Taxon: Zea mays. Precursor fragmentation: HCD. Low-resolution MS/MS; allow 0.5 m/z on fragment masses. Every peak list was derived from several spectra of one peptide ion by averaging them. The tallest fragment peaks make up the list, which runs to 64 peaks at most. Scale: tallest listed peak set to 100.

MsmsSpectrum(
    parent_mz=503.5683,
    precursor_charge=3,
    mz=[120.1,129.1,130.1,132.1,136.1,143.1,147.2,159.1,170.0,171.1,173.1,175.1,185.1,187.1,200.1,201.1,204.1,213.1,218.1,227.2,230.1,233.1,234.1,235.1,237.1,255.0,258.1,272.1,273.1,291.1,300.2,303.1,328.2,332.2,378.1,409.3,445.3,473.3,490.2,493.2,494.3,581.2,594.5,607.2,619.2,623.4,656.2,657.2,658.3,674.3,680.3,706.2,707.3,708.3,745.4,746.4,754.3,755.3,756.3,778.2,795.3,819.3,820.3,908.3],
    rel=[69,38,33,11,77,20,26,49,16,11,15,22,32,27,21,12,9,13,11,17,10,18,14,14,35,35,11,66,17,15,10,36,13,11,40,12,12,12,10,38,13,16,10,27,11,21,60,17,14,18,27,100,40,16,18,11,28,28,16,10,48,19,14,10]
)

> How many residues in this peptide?
The peptide has 13 residues.

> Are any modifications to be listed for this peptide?
No modification to report.

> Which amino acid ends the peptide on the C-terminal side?
K, that is, lysine.

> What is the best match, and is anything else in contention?
KEEGYFVYDSGSK
How sure: almost certain, 99%
Could also be: none

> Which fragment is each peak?
147.2 = y1, 234.1 = y2, 291.1 = y3, 493.2 = y5, 656.2 = y6, 258.1 = b2, 607.2 = b5, 754.3 = b6, 129.1 = y1-H2O, 230.1 = a2, 378.1 = y4 or y7²⁺, 120.1 = immonium F, 136.1 = immonium Y, 494.3 = y5 13C, 657.2 = y6 13C

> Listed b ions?
b2, b5 and b6.

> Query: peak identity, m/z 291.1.
m/z 291.1 = y3; the last 3 residues (GSK), charge 1+.

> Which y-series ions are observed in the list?
y1, y2, y3, y5 and y6.